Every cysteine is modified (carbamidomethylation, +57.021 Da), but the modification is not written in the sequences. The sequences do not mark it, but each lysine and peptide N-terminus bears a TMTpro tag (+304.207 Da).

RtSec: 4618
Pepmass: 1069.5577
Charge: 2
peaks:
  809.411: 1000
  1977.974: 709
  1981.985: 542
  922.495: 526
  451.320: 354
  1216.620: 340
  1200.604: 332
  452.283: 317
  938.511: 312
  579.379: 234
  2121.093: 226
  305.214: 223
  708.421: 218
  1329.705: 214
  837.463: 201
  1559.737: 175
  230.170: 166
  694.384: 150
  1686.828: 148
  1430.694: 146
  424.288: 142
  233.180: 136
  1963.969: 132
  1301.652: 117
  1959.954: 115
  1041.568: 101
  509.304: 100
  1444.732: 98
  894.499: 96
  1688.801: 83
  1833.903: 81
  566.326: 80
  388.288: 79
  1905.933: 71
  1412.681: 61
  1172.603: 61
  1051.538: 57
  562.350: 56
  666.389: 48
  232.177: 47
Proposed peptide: FGGQDIFMTEEQK
Estimated probability: 99%
Modifications: only the fixed ones; Neutral mass: 2137.101 Da
Peak assignments:
| m/z | ion |
|---|---|
| 305.214 | cleaved tag |
| 424.288 | a1 |
| 451.320 | y1 |
| 452.283 | b1 |
| 509.304 | b2 |
| 562.350 | y2-NH3 |
| 566.326 | b3 |
| 579.379 | y2 |
| 666.389 | a4 |
| 694.384 | b4 |
| 708.421 | y3 |
| 809.411 | b5 |
| 837.463 | y4 |
| 894.499 | a6 |
| 922.495 | b6 |
| 938.511 | y5 |
| 1172.603 | a8 |
| 1200.604 | b8 |
| 1216.620 | y7 |
| 1301.652 | b9 |
| 1329.705 | y8 |
| 1412.681 | b10-H2O |
| 1430.694 | b10 |
| 1444.732 | y9 |
| 1559.737 | b11 |
| 1686.828 | y12 |

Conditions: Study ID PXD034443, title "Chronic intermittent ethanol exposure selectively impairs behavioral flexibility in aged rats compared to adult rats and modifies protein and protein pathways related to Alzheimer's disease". The sample was prepared from Rattus norvegicus. Sample conditions: material: hippocampus; time: aged (70 weeks old at start); tmt mix: ethanol gavage and water gavage rats; fraction: 2. The protease here was trypsin. Recorded on Q Exactive HF.